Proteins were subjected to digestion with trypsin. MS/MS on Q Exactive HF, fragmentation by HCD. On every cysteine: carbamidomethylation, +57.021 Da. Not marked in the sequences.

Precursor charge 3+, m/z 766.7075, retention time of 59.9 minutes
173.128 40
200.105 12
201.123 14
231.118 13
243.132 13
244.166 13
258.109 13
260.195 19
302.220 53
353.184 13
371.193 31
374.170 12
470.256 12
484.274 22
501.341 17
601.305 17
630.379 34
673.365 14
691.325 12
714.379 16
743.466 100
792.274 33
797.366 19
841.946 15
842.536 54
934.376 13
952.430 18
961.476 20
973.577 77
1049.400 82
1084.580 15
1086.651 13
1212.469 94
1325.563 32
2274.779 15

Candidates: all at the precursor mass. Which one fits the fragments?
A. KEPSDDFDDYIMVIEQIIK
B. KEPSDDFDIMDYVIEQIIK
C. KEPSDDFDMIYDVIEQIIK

Answer: A (KEPSDDFDDYIMVIEQIIK). Match counts for b and y ions: 11 for A, 6 for B and 6 for C.

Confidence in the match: 90%
Annotation: y_6 at 743.47 | b_10 at 1212.47 | b_9 at 1049.40 | y_8 at 973.58 | y_7 at 842.54 | y_5 at 630.38 | b_11 at 1325.56 | int. IEQ at 371.19 | int. IEQI at 484.27 | y_2 at 260.20 | y_4 at 501.34 | int. IE at 243.13 | b_8 at 934.38 | y_9 at 1086.65 | int. IEQ-H2O at 353.18 | int. MV at 231.12 | int. EQ at 258.11